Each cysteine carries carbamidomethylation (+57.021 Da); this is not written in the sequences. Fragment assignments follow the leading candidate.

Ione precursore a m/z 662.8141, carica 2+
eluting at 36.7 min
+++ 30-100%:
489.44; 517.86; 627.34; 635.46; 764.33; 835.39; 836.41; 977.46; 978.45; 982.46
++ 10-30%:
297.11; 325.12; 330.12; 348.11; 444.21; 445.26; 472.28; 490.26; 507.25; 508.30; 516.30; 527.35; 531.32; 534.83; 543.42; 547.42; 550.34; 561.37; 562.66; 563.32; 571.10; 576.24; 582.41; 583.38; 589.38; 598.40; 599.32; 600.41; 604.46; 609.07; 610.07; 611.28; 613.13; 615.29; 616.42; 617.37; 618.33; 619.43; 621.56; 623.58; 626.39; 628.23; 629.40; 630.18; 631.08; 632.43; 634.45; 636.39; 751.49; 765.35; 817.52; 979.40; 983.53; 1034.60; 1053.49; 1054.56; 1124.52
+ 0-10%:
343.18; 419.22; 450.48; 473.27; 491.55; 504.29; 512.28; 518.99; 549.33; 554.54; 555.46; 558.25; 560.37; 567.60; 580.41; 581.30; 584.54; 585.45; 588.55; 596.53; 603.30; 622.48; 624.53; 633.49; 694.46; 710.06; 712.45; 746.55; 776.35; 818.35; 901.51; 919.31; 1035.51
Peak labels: 325.12 = b4-H2O | 343.18 = b4 | 472.28 = b5-H2O | 473.27 = b5-H2O 13C | 507.25 = y4 | 508.30 = y4 13C | 635.46 = y5 | 636.39 = y5 13C | 764.33 = y6 | 765.35 = y6 13C | 835.39 = y7 | 836.41 = y7 13C | 919.31 = b9 | 982.46 = y8 | 983.53 = y8 13C | 1053.49 = y9 | 1124.52 = y10
Putative peptide: EAAAFAEQTQMK
Confidence: firm, 99%
Competing matches: none
Molecular formula: C56H89N15O20S | Backbone bonds with an ion: 8 of 11 | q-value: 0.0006 | From protein: Eukaryotic translation initiation factor 3 subunit a (TCDM_08229, V5D8P7) | Protein's organism: Trypanosoma cruzi | Observed mass: 1323.614 Da

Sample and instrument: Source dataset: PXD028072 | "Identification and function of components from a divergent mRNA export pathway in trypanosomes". Sample origin: Trypanosoma cruzi Dm28c. The sample was digested using trypsin. Measurements were performed with LTQ Orbitrap XL ETD as the instrument. Low-resolution MS/MS; allow 0.5 m/z on fragment masses.